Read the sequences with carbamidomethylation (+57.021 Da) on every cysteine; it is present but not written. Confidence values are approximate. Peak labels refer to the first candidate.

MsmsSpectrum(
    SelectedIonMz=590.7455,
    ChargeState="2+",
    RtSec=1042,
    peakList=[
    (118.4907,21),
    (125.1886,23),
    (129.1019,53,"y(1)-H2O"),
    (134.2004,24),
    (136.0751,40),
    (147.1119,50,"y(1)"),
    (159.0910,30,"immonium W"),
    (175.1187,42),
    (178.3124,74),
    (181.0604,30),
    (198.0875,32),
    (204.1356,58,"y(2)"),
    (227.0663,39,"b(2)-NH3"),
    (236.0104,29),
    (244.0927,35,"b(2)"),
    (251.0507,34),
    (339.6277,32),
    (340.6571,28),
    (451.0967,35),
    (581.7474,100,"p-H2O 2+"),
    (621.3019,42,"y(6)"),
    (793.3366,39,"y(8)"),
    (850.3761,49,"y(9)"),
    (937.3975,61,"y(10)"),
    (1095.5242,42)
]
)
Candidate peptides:
* QDSGGDGSSWGK: 99%
Chemical formula: C47H69N15O21 | Monoisotopic mass: 1179.4792 Da | Bond coverage: 6 of 11 | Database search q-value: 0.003

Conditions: Organism of origin: Arabidopsis thaliana. Conditions of this sample: treatment: anti-FLAG immunoprecipitation. The protease used was trypsin. Tandem mass spectra were obtained on Orbitrap Fusion Lumos by means of HCD fragmentation.